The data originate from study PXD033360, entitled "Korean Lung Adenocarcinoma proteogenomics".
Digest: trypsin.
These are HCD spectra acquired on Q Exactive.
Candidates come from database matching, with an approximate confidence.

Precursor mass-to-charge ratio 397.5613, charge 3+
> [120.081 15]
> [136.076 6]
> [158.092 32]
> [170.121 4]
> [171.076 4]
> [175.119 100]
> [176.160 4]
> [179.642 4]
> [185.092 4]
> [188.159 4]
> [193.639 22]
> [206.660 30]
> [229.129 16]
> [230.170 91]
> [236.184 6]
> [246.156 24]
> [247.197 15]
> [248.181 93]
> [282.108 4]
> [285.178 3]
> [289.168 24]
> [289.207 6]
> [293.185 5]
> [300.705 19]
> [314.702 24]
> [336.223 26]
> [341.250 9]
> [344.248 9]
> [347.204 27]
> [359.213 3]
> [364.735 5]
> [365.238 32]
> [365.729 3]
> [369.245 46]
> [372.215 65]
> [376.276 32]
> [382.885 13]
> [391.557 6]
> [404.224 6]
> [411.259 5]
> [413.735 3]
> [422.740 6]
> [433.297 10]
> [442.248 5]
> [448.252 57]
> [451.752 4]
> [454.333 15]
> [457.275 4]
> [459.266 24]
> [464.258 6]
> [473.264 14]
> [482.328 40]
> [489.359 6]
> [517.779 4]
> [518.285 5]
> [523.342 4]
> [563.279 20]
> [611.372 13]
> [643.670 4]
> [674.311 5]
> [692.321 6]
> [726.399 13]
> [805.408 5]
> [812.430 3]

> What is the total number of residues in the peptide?
8 amino acid residues.

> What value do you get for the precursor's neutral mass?
1189.662 Da, which is the difference m/z − 1.00728 multiplied by 3.

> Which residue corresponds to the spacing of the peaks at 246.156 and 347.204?
The match is threonine (T): gap 101.048, residue mass 101.048.

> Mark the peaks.
175.119 is y(1), 246.156 is y(2), 347.204 is y(3), 448.252 is y(4), 563.279 is y(5), 692.321 is y(6), 805.408 is y(7), 193.639 is b(1)^2, 314.702 is b(3)^2, 372.215 is b(4)^2, 422.740 is b(5)^2, 473.264 is b(6)^2, 158.092 is y(1)-NH3, 229.129 is y(2)-NH3, 674.311 is y(6)-H2O, 482.328 is b(2)-NH3, 611.372 is b(3)-NH3, 726.399 is b(4)-NH3, 413.735 is b(5)-H2O^2, 464.258 is b(6)-H2O^2, 391.557 is precursor-H2O^3, 230.170 is whole tag

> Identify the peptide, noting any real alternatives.
#1 [TMT6plex]-RLEDTTAR [almost certain, 99%]

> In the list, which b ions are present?
b1, b3, b4, b5 and b6.

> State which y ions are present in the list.
y1, y2, y3, y4, y5, y6 and y7.

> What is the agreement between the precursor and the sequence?
Theoretical m/z 397.5612; mass error +0.2 ppm.